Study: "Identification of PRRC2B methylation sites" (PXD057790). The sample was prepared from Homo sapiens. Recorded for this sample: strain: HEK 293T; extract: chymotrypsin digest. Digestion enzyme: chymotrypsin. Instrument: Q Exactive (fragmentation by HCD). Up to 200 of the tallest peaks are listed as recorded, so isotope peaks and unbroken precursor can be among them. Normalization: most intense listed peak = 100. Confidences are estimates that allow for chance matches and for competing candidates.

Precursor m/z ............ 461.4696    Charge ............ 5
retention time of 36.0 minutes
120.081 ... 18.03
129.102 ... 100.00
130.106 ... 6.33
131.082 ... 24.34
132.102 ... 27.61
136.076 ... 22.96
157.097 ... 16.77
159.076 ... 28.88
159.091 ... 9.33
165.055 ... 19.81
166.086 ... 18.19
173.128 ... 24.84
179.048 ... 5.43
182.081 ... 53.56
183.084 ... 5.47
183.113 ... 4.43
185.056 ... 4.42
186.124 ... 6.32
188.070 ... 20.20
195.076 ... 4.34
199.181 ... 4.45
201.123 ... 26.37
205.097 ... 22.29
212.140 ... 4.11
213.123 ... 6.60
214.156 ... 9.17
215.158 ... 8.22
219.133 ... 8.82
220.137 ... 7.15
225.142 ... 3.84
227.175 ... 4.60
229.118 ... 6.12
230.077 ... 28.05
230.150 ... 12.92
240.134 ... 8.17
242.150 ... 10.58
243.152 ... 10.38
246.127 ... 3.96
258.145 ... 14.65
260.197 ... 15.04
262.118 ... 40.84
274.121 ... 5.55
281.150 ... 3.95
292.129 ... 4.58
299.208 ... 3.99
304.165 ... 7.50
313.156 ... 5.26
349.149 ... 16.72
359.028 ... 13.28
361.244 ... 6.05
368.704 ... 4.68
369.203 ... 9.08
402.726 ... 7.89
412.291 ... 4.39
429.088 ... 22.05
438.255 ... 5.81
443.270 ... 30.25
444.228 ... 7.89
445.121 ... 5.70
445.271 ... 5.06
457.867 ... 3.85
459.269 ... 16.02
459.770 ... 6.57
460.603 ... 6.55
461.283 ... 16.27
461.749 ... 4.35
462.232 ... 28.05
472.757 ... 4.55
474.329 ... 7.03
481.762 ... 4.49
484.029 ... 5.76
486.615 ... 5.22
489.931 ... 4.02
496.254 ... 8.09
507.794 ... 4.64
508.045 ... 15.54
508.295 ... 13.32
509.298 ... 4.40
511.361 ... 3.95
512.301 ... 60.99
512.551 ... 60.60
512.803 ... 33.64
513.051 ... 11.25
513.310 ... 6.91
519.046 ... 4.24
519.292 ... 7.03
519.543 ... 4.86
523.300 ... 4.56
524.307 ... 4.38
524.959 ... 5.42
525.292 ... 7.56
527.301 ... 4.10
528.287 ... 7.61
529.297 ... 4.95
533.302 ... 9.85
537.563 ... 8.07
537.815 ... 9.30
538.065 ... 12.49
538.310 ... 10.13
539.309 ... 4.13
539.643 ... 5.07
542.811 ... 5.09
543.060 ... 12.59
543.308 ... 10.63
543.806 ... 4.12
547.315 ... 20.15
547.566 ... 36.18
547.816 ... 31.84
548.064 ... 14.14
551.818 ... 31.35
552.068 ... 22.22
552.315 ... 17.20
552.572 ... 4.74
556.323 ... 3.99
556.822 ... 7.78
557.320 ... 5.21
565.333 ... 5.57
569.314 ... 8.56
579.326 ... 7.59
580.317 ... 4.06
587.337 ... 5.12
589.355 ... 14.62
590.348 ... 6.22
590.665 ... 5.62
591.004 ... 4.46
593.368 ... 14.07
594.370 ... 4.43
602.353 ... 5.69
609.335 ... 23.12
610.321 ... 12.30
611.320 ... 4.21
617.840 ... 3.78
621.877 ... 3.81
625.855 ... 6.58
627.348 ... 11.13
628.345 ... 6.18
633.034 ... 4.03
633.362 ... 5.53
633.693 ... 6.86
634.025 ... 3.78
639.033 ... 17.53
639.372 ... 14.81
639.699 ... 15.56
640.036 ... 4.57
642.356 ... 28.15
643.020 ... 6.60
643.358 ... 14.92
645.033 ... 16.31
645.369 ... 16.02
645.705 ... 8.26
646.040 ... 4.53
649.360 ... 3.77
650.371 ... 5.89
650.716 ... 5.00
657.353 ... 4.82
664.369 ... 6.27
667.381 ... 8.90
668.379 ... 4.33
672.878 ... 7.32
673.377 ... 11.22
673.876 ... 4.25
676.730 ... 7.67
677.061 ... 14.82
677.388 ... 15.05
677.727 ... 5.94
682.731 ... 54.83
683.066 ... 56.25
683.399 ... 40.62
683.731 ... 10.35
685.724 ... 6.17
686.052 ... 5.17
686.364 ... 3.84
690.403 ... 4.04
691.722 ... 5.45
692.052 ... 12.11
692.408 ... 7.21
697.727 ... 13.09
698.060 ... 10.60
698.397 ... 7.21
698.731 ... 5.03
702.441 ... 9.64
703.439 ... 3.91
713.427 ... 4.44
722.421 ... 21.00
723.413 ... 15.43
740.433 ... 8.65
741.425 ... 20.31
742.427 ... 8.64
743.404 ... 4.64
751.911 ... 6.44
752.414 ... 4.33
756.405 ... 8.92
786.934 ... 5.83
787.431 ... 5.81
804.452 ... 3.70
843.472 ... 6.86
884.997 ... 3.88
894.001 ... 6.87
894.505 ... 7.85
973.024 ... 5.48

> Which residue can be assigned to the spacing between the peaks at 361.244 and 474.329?
Difference 113.085, in line with leucine or isoleucine (L/I) (residue mass 113.084).

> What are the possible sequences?
VGTPGRIKDHIQNGKLDLTKL
Confidence in the match: very strong

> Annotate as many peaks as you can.
| m/z | ion |
|---|---|
| 129.102 | a2 |
| 130.106 | a2 13C |
| 132.102 | y1 |
| 157.097 | b2 |
| 230.150 | a3 |
| 240.134 | b3-H2O |
| 258.145 | b3 |
| 260.197 | y2 |
| 361.244 | y3 |
| 457.867 | p-H2O^5 |
| 474.329 | y4 |
| 556.323 | y10-H2O++ |
| 556.822 | y10-NH3++ |
| 557.320 | y10-NH3++ 13C |
| 565.333 | y10++ |
| 579.326 | b11-NH3++ |
| 589.355 | y5 |
| 621.877 | y11++ |
| 682.731 | y18+++ |
| 683.066 | y18+++ 13C |
| 683.399 | y18+++ 13C2 |
| 683.731 | y18+++ 13C3 |
| 690.403 | y12++ |
| 702.441 | y6 |
| 703.439 | y6 13C |